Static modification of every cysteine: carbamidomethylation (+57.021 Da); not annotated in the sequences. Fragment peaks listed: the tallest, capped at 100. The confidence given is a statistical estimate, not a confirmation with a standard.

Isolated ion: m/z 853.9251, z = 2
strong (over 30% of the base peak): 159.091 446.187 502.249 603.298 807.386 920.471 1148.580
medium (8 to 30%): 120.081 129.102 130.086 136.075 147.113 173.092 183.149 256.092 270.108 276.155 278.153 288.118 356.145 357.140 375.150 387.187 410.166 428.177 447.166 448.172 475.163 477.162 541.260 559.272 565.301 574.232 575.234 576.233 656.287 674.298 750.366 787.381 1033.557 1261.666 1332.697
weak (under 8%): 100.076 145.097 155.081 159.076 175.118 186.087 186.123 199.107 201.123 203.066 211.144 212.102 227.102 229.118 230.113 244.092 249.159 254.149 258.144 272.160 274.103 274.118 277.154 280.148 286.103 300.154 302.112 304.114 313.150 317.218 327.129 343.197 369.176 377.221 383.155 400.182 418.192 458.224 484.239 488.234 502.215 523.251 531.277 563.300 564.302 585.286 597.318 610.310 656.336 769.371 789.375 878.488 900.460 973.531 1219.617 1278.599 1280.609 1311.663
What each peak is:
502.25  y4
807.39  y7
920.47  y8
1148.58  y10
446.19  b5
603.30  y5
428.18  b5-H2O
1261.67  y11
674.30  b7
375.15  b4
276.16  y2
1033.56  y9
387.19  y3-H2O
787.38  b8
173.09  b2
750.37  y6
147.11  y1
270.11  b3-H2O
357.14  b4-H2O
129.10  y1-H2O
541.26  b6-H2O
559.27  b6
288.12  b3
656.29  b7-H2O
120.08  imm F
356.15  int PEE
1332.70  y12
130.09  y1-NH3
256.09  int DSA-H2O
258.14  y2-H2O
227.10  int PE
769.37  b8-H2O
155.08  b2-H2O
274.10  int DSA
199.11  int TP
145.10  a2
203.07  int DS
286.10  int TDS-H2O
304.11  int TDS
201.12  int ID-CO
300.15  int AID
531.28  a6
789.38  y7-H2O
254.15  int SAI-H2O
229.12  int ID
418.19  a5
900.46  b9
159.08  int SA
484.24  y4-H2O
585.29  y5-H2O
272.16  int SAI
Peptide candidates: {"ATDSAIDILGFTPEEK": "near certain, 99%"}
PTMs: none | Calculated mass: 1705.8410 Da | Share of listed intensity explained: 68% | Bond coverage: 13 of 15 | Precursor neutral mass: 1705.836 Da | Order taken from the database: A1-T2, P13-E14

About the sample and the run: The material is from Homo sapiens. Sample details: method: strong cation exchange fractionation; extract: strong cation exchange peptide fraction; fraction: SCX fraction 3. Frag. method: HCD.